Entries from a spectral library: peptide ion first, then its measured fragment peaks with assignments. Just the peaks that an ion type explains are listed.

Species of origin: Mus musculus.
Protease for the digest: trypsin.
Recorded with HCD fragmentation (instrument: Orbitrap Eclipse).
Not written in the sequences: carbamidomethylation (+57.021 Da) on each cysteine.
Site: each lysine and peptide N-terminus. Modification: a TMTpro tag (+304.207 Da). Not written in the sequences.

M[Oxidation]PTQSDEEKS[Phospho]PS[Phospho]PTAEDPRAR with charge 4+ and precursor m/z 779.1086
(175.1189 7) (y1)
(241.6453 6) (y4-NH3++)
(246.1560 3) (y2)
(250.1586 100) (y4++)
(305.2144 9) (intact tag)
(407.7120 2) (y7++)
(452.2498 14) (b1)
(481.2991 4) (y4-H2O)
(482.2832 11) (y4-NH3)
(499.3099 42) (y4)
(506.7620 19) (y9++)
(514.2139 4) (internal PTAED)
(589.7990 11) (y11-H3PO4++)
(754.6166 3) (parent-H3PO4++++)
(754.8654 5) (parent-H3PO4++++ isotope)
(835.9294 2) (b9++)
(870.4409 8) (b10-H3PO4++)
(898.4457 6) (y8-NH3)
(916.4677 6) (b6-CH4SO)
(980.4690 2) (b6)
(1012.5148 3) (y9)
(1174.5515 2) (b8-CH4SO)
P(correct): 0.98